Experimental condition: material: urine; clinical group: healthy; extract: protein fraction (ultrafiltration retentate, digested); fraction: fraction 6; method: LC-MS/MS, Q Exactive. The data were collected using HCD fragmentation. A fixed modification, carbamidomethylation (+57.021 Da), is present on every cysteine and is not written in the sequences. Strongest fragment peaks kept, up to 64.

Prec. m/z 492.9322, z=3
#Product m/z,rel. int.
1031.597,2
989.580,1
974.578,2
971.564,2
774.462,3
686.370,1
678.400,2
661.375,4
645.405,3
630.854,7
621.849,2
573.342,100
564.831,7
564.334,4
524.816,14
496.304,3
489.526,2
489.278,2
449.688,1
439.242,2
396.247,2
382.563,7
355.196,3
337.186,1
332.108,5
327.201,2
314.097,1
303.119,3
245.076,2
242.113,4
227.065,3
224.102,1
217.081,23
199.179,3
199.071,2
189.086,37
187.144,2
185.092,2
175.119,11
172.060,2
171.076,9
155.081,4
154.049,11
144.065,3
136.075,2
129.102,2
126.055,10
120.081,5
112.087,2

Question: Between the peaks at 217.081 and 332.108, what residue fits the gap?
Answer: For a gap of 115.027, the match is aspartate (D), with residue mass 115.027.

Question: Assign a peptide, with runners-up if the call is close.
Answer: SEDPGSLLSLFRR
Confidence: 0.99
Could also be: none in contention

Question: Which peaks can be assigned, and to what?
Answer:
112.087: immonium R-NH3
120.081: immonium F
155.081: internal PG
175.119: y1
189.086: a2
199.071: b2-H2O
217.081: b2
224.102: internal PGS-H2O
227.065: internal ED-H2O
242.113: internal PGS
245.076: internal ED
314.097: b3-H2O
332.108: b3
355.196: internal PGSL
382.563: y10^3
396.247: y6^2
496.304: y8^2
524.816: y9^2
564.334: y10-H2O^2
564.831: y10-NH3^2
573.342: y10^2
621.849: y11-H2O^2
630.854: y11^2
661.375: y5-NH3
678.400: y5
686.370: y12-H2O^2
774.462: y6-NH3
974.578: y8-NH3
1031.597: y9-NH3